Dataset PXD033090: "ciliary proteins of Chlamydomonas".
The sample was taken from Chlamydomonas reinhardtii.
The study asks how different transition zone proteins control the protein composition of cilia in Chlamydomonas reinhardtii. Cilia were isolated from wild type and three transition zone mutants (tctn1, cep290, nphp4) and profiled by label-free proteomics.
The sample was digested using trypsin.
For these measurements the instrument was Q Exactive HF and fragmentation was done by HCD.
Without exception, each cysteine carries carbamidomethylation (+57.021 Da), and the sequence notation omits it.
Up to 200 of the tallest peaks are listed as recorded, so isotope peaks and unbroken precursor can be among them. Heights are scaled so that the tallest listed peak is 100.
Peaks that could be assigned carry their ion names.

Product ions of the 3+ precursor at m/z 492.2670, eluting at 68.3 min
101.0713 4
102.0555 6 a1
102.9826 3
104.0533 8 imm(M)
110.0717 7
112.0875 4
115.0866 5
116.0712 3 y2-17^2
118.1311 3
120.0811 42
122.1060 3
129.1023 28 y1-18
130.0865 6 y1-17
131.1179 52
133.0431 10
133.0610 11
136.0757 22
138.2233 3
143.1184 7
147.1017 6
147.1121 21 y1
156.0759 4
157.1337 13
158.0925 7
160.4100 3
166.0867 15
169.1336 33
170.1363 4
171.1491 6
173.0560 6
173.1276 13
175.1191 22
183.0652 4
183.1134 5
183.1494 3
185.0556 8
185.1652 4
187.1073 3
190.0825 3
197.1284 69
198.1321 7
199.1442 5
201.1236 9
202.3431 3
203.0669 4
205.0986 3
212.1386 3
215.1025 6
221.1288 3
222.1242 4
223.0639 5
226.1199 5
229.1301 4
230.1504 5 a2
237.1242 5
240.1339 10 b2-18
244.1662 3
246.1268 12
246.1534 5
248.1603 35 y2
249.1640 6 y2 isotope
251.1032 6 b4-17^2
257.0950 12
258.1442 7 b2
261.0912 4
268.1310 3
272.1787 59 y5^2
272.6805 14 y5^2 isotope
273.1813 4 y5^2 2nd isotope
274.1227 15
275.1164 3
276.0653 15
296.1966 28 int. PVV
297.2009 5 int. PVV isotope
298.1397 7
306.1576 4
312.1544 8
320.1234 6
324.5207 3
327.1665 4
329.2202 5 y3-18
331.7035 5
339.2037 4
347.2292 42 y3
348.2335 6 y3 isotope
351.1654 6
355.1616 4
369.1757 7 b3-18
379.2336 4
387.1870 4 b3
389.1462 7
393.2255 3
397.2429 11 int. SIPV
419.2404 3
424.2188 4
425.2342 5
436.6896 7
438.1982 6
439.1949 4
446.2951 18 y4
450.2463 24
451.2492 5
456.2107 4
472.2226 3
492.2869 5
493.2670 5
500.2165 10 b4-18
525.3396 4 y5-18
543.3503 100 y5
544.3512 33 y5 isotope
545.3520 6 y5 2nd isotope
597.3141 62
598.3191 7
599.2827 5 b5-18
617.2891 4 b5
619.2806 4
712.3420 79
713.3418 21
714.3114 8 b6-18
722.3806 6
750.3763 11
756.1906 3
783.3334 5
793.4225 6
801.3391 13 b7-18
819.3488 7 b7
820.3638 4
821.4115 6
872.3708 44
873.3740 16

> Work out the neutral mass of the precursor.
1473.779 Da; that is (m/z − 1.00728) times 3.

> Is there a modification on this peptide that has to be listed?
Nope.

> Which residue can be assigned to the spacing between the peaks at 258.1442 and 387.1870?
For a gap of 129.0428, the match is glutamate (E), with residue mass 129.0426.

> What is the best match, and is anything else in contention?
#1 EKEMVDSIPVVTK	confident, 99%
Probable co-eluting peptide: LCDFGFAR [z=2] - y1 175.1191, y2 246.1534, b2 274.1227, b3 389.1462, y3 393.2255, y4 450.2463, y5 597.3141, y6 712.3420, y7 872.3708